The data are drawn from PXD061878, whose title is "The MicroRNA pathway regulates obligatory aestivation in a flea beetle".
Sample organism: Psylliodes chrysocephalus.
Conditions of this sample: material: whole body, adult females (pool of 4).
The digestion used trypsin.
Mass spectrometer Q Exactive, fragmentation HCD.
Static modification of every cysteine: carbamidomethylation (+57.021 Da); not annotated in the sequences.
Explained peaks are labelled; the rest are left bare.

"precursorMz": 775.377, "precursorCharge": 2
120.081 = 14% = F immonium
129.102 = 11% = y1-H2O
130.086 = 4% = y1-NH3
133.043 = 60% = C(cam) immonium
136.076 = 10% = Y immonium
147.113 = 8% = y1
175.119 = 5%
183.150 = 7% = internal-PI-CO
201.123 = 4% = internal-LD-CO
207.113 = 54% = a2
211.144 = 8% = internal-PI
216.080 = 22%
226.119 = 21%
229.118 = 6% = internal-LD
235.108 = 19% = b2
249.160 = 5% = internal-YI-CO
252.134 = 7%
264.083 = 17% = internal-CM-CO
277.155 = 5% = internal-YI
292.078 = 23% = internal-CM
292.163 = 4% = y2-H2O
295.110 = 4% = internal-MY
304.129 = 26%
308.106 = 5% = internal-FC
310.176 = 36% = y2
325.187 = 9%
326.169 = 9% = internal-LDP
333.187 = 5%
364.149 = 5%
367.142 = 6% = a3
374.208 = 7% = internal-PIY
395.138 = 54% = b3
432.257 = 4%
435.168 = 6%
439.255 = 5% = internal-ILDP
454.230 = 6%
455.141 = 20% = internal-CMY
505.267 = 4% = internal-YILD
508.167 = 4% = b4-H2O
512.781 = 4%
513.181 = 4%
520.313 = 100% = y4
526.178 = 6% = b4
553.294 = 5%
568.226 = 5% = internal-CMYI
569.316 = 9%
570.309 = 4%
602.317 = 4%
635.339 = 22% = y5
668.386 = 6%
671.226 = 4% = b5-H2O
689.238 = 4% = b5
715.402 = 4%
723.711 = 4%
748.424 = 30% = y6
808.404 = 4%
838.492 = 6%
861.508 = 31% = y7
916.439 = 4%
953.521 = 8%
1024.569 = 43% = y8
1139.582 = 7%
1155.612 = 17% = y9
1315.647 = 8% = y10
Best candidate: SFCMYILDPIYK
ID confidence: confident
PTMs: only the fixed ones
Calculated monoisotopic mass: 1548.7357 Da
Matched intensity: 78%
Taxon: Psylliodes chrysocephalus
Observed mass: 1548.739 Da